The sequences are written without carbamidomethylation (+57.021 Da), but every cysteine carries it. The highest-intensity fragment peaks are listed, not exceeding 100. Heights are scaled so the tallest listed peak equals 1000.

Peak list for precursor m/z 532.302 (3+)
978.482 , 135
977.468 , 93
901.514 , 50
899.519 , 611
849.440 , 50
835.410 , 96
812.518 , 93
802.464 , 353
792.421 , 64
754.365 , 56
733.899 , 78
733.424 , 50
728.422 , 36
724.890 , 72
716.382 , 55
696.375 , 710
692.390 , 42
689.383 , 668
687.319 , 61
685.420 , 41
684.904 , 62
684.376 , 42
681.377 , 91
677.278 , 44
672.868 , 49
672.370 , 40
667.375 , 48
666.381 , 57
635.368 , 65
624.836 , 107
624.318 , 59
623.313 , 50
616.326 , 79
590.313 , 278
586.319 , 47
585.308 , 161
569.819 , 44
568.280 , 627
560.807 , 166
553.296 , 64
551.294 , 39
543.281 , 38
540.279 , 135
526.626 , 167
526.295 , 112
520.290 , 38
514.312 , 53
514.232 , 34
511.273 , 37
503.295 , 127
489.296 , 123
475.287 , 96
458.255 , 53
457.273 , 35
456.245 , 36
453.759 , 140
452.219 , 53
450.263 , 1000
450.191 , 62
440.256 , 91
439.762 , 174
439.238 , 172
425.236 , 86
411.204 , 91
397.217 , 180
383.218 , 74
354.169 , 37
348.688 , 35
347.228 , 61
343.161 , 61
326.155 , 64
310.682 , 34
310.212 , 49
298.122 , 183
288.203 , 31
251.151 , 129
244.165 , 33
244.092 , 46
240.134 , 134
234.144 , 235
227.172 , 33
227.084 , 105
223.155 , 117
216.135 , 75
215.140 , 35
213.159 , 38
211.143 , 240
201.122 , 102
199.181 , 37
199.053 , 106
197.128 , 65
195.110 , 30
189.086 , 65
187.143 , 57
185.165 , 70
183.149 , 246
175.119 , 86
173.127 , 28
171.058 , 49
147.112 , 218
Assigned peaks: no ion series assigned
Proposed sequence: no confident match
Neutral mass: 1593.884 Da

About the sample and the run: The sample was prepared from Arabidopsis thaliana. Cleaved with trypsin.